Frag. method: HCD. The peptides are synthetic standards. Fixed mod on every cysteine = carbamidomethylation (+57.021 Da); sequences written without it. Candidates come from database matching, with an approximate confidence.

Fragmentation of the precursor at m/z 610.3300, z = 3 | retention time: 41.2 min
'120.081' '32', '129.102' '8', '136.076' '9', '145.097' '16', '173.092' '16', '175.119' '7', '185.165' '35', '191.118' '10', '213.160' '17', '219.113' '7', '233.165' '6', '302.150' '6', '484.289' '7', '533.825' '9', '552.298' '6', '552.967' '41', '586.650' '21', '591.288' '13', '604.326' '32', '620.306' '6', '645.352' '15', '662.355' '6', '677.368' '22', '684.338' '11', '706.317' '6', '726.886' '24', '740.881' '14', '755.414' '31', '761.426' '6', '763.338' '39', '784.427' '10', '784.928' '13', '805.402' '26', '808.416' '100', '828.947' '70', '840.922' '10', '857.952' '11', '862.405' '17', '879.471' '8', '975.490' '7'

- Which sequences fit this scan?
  {"ATFGVHLKIVGDWTER": "confident"}

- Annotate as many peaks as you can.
  175.119 y1 +R, 591.288 y4 +WTE, 706.317 y5 +D, 763.338 y6 +G, 862.405 y7 +V, 975.490 y8 +I, 552.298 y9++ +K, 677.368 y11++ +HL, 755.414 y13++ +GV, 828.947 y14++ +F, 552.967 y14+++, 879.471 y15++ +T, 586.650 y15+++, 173.092 b2 +AT, 484.289 b9++, 533.825 b10++ +V, 302.150 b3-H2O, 145.097 a2, 604.326 p-H2O+++, 185.165 int IV-CO, 213.160 int IV, 120.081 imm F